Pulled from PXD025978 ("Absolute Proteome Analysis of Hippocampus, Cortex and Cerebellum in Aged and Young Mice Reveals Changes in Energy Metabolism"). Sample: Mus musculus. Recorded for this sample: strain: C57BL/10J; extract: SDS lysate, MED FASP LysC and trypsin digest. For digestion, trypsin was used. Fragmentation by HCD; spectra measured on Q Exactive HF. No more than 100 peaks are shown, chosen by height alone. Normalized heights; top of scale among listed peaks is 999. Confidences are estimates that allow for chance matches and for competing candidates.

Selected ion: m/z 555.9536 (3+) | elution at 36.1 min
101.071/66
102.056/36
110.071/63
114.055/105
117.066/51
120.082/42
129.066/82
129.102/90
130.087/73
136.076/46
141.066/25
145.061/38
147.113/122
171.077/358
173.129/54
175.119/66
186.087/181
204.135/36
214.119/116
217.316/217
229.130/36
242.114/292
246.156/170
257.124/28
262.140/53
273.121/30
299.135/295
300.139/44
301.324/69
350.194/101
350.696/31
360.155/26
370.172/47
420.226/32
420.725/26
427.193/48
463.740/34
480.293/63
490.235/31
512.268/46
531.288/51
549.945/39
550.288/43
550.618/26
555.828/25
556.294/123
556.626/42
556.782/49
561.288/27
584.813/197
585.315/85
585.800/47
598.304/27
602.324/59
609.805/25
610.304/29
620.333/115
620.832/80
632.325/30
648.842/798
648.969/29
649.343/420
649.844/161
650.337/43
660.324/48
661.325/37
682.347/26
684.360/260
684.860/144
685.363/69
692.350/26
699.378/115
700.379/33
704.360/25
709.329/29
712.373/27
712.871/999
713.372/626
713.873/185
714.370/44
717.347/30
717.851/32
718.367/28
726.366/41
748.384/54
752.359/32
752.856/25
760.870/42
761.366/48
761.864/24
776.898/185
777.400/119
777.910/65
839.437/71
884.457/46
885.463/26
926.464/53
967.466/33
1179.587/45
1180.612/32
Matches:
#1 (+42.01)-AGAGAGAGARGGAPAGVEAR (99%)
PTMs: acetylation on the N-terminus
Theoretical neutral mass: 1664.8343 Da
Error: +2.8 ppm
Bonds covered: 13 of 19
Protein match: Mitochondrial carrier homolog 1 (Mtch1, Q791T5)
Residues: 20-39
Organism: Mus musculus
Order not shown by the fragments: G8-R10, G11-A13, G16-E18
Peak labels: GA-CO internal at 101.071, imm. E at 102.056, b(1) at 114.055, GA internal at 129.066, b(2) at 171.077, y(1) at 175.119, GAG internal at 186.087, a(3) at 214.119, y(2)-NH3 at 229.130, b(3) at 242.114, y(2) at 246.156, GAGA internal at 257.124, b(4) at 299.135, b(4) iso1 at 300.139, y(7) 2+ at 350.194, y(7) 2+ iso1 at 350.696, b(5) at 370.172, b(6) at 427.193, y(11)-NH3 2+ at 512.268, y(5) at 531.288, prec-H2O 3+ at 549.945, y(13) 2+ at 584.813, y(13) 2+ iso1 at 585.315, y(6) at 602.324, y(14) 2+ at 620.333, y(14) 2+ iso1 at 620.832, y(15) 2+ at 648.842, y(15) 2+ iso1 at 649.343, y(15) 2+ iso2 at 649.844, y(7)-NH3 at 682.347, y(16) 2+ at 684.360, y(16) 2+ iso1 at 684.860, y(16) 2+ iso2 at 685.363, y(7) at 699.378, y(7) iso1 at 700.379, y(17)-NH3 2+ at 704.360, y(17) 2+ at 712.871, y(17) 2+ iso1 at 713.372, y(17) 2+ iso2 at 713.873, y(17) 2+ iso3 at 714.370, y(18) 2+ at 748.384, y(19) 2+ at 776.898, y(19) 2+ iso1 at 777.400, y(10) at 884.457, y(10) iso1 at 885.463, b(13) at 967.466